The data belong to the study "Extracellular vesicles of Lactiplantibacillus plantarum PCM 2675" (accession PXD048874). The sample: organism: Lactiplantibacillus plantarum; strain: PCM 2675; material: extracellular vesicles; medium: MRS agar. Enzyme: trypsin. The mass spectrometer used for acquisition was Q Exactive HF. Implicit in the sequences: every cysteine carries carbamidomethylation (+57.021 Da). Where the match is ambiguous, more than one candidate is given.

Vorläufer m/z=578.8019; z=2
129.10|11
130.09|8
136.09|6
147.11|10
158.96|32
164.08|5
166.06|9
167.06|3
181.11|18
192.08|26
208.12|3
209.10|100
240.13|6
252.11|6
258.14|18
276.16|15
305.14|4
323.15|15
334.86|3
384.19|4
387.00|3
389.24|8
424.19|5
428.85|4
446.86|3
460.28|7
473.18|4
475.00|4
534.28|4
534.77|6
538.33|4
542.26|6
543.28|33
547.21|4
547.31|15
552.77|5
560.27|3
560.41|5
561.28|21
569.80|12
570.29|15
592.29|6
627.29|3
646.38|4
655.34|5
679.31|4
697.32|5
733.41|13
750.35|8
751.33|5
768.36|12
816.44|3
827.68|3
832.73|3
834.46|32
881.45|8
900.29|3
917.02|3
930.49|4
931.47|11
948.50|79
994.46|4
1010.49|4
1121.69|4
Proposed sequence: AHNTSVSAIEK
Match confidence: 99%
Mods: none
Elemental formula: C48H81N15O18
Calculated monoisotopic mass: 1155.5884 Da
Mass error: +0.7 ppm
Explained intensity: 72%
Bonds covered: 10 of 10
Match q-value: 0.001
Measured neutral mass: 1155.589 Da
Order not shown by the fragments: none
Peak identities:
ion	m/z
y1-H2O	129.10
y1-NH3	130.09
y1	147.11
a2	181.11
b2	209.10
int HN	252.11
y2-H2O	258.14
y2	276.16
b3-H2O	305.14
b3	323.15
y3	389.24
b4	424.19
y4	460.28
y10-H2O²⁺	534.28
y10-NH3²⁺	534.77
y10²⁺	543.28
y5	547.31
parent-H2O²⁺	569.80
parent-NH3²⁺	570.29
b6-H2O	592.29
y6	646.38
b7-H2O	679.31
b7	697.32
y7	733.41
b8-H2O	750.35
b8-NH3	751.33
b8	768.36
y8-H2O	816.44
y8	834.46
b9	881.45
y9-H2O	930.49
y9-NH3	931.47
y9	948.50
b10	1010.49